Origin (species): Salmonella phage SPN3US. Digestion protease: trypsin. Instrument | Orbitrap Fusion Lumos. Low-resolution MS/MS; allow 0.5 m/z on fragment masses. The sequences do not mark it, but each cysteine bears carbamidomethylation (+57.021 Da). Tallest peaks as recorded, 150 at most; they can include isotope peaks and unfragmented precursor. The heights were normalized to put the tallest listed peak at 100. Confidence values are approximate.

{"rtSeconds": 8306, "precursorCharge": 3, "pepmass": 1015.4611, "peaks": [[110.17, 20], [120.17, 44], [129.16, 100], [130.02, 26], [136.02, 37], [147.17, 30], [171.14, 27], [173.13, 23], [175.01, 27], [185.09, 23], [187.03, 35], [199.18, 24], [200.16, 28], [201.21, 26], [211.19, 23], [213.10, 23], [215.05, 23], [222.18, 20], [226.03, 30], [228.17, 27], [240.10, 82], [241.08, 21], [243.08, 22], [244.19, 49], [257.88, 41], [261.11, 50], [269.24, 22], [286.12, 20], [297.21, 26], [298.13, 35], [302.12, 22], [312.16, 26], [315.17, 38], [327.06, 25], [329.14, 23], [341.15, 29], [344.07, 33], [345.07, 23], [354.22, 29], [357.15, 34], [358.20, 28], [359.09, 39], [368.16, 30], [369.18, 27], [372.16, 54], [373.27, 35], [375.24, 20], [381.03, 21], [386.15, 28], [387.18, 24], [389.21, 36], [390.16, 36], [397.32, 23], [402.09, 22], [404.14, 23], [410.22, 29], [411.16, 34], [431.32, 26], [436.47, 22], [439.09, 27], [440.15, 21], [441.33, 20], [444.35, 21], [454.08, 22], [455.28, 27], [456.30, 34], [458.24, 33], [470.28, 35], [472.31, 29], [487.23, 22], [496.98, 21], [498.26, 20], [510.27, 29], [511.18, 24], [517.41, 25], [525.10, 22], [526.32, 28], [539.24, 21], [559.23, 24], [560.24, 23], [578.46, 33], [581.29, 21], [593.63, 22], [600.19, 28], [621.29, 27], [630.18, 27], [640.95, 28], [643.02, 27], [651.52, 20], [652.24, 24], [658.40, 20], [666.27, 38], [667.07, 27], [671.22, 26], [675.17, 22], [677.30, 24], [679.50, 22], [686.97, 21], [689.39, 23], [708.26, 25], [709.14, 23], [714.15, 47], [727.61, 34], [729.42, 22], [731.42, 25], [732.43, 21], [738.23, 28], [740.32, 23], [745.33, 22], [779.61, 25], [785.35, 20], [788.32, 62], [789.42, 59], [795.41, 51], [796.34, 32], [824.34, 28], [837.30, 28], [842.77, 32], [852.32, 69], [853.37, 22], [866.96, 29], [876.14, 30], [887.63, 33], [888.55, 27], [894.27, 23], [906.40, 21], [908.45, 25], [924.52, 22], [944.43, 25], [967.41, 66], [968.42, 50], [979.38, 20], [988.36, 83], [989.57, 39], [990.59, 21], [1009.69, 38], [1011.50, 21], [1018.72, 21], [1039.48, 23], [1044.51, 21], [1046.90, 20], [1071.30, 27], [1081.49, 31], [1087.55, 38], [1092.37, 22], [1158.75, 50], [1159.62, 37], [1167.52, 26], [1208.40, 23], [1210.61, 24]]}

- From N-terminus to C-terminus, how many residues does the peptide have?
  Peptide length = 29 residues.

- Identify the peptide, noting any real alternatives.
  EKDGAADAEDRVTIDFTGSVDGEEFEGGK
Match probability: 0.99
Other possibilities: none in contention

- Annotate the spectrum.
  m/z 147.17: y1
m/z 261.11: y3
m/z 390.16: y4
m/z 666.27: y6
m/z 795.41: y7
m/z 852.32: y8
m/z 967.41: y9
m/z 1210.61: y12
m/z 894.27: y17 2+
m/z 344.07: b7 2+
m/z 444.35: b9 2+
m/z 1039.48: b20 2+
m/z 243.08: y3-H2O
m/z 240.10: b2-H2O
m/z 740.32: b8-H2O
m/z 187.03: b3 2+ or y2-NH3
m/z 1009.69: precursor-H2O 3+
m/z 120.17: F immonium
m/z 796.34: y7 isotope
m/z 853.37: y8 isotope
m/z 968.42: y9 isotope

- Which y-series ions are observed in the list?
  y1, y3, y4, y6, y7, y8, y9, y12 and y17.

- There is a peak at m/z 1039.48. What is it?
  That peak, m/z 1039.48, is b20 2+: the first 20 residues (EKDGAADAEDRVTIDFTGSV), charge 2+.

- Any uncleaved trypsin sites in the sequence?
  2, after K2 and R11.

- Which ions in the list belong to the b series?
  b7, b9 and b20.